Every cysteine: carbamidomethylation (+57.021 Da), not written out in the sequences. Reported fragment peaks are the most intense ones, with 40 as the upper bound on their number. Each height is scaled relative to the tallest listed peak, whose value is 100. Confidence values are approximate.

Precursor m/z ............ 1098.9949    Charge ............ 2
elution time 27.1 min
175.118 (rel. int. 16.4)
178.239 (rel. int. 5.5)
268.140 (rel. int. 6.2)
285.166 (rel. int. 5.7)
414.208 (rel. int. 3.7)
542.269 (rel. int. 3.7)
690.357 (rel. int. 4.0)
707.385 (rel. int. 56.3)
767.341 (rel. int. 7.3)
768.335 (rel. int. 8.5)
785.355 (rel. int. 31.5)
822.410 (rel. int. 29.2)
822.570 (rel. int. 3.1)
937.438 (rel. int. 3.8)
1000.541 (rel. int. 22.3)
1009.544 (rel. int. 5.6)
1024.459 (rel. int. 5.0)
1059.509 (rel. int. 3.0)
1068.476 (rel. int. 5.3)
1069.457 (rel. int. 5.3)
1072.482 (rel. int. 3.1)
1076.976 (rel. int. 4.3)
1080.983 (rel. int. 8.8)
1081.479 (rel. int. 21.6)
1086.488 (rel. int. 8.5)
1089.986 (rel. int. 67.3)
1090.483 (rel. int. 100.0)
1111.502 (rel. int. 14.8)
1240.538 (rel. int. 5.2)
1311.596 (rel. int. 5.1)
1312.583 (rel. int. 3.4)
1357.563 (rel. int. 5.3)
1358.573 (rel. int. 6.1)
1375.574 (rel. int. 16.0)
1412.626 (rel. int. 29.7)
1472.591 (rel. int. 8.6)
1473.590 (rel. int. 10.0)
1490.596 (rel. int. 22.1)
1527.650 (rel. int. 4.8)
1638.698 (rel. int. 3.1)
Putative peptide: QREQQDTAESSDDFGSQLR
Assignment confidence: almost certain
Calculated monoisotopic mass: 2195.9679 Da; Intensity explained: 86%; Species: Mus musculus; Residues whose order the peaks leave open: Q1-R2, F14-L18
Fragment matches: parent-NH3++ (1090.48), parent-H2O++ (1089.99), y6 (707.39), b6 (785.36), y13 (1412.63), y7 (822.41), b13 (1490.60), y1 (175.12), b12 (1375.57), y10 (1111.50), b13-NH3 (1473.59), b13-H2O (1472.59), b6-NH3 (768.34), b9 (1086.49), b6-H2O (767.34), b2-NH3 (268.14), b12-H2O isotope (1358.57), b2 (285.17), b9-H2O (1068.48), b9-NH3 (1069.46), b12-H2O (1357.56), y11 (1240.54), y12 (1311.60), y9 (1024.46), y14 (1527.65), y6-NH3 (690.36), y8 (937.44), b4 (542.27), b3 (414.21), y15-NH3 (1638.70)

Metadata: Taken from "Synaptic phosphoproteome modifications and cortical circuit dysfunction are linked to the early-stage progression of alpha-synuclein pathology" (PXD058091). Organism(s): Mus musculus. Conditions of this sample: strain: C57; material: sensorimotor cortex homogenate; treatment: alpha-synuclein preformed fibrils; time: 3 months post-injection; extract: phosphopeptide enrichment (PolyMAC). Digestion enzyme: trypsin. For these measurements the instrument was Orbitrap Fusion Lumos and fragmentation was done by HCD.